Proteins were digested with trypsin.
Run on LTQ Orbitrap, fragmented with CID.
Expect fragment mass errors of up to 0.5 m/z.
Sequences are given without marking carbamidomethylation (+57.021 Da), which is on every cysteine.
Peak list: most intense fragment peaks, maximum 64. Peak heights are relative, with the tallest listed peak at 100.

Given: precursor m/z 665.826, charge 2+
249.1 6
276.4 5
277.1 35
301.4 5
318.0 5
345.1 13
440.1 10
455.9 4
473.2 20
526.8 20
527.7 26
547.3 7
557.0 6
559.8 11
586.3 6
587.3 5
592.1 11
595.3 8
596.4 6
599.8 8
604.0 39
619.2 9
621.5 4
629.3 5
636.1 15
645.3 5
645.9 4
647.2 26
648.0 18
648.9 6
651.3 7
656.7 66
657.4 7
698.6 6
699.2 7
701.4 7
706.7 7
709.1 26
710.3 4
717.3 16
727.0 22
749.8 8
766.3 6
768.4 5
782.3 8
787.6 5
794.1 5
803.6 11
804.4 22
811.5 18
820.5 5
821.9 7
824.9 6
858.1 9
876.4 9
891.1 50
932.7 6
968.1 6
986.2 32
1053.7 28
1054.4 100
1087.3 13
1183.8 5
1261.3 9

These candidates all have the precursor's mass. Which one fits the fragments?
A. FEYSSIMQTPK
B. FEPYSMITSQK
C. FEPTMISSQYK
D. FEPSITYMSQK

A fits best. Matched b and y ions: 17 for A, 6 for B, 5 for C and 6 for D.

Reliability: near certain
What each peak is:
m/z 249.1: a2
m/z 277.1: b2
m/z 345.1: y3
m/z 440.1: b3
m/z 473.2: y4
m/z 526.8: b4
m/z 527.7: y9^2
m/z 592.1: y10^2
m/z 604.0: y5
m/z 656.7: parent-H2O^2
m/z 709.1: b6-H2O
m/z 717.3: y6
m/z 727.0: b6
m/z 804.4: y7
m/z 858.1: b7
m/z 891.1: y8
m/z 986.2: b8
m/z 1054.4: y9
m/z 1087.3: b9